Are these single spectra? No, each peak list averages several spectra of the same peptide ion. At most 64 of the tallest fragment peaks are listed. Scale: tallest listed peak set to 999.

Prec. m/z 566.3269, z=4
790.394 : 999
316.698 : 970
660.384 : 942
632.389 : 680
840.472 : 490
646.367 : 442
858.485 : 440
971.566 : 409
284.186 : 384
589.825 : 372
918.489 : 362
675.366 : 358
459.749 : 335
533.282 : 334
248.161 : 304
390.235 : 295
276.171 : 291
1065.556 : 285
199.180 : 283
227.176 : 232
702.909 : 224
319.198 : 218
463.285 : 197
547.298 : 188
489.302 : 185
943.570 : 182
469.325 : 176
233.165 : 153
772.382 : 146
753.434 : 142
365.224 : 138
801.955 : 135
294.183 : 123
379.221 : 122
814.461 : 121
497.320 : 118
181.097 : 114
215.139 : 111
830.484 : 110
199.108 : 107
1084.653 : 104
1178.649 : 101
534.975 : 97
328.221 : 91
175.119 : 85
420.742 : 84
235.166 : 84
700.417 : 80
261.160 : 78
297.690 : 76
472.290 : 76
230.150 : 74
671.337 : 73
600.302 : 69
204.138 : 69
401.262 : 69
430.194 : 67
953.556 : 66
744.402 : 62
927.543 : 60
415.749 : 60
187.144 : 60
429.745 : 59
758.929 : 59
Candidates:
1) YGIRGIPTLLLFKN[Deamidated]GEVAATK (confidence 99%)
Mods: deamidation on N14
Bonds covered: 15 of 20
Protein match: Thioredoxin 1 (trxA, P0AA25)
Location: 71-91
Stretches of unproven order: G2-G5, G15-E16, T20-K21
Labelled peaks: 248.161 is y2; 319.198 is y3; 390.235 is y4; 489.302 is y5; 675.366 is y7; 790.394 is y8; 918.489 is y9; 459.749 is y9²⁺; 1065.556 is y10; 533.282 is y10²⁺; 1178.649 is y11; 589.825 is y11²⁺; 646.367 is y12²⁺; 702.909 is y13²⁺; 753.434 is y14²⁺; 801.955 is y15²⁺; 534.975 is y15³⁺; 700.417 is y20³⁺; 547.298 is b5; 660.384 is b6; 379.221 is b7²⁺; 858.485 is b8; 429.745 is b8²⁺; 971.566 is b9; 1084.653 is b10; 230.150 is y2-H2O; 772.382 is y8-H2O; 840.472 is b8-H2O; 420.742 is b8-H2O²⁺; 953.556 is b9-H2O; 814.461 is b15-NH3²⁺; 632.389 is a6; 830.484 is a8; 943.570 is a9; 181.097 is int. PT-H2O; 187.144 is int. TL-CO; 199.108 is int. PT; 199.180 is int. LL-CO; 215.139 is int. TL; 227.176 is int. LL; 233.165 is int. LF-CO; 261.160 is int. LF; 276.171 is int. FK; 328.221 is int. TLL; 430.194 is int. KN[Deamidated]GE

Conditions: The sample is from Escherichia coli. Method used for fragmentation: HCD.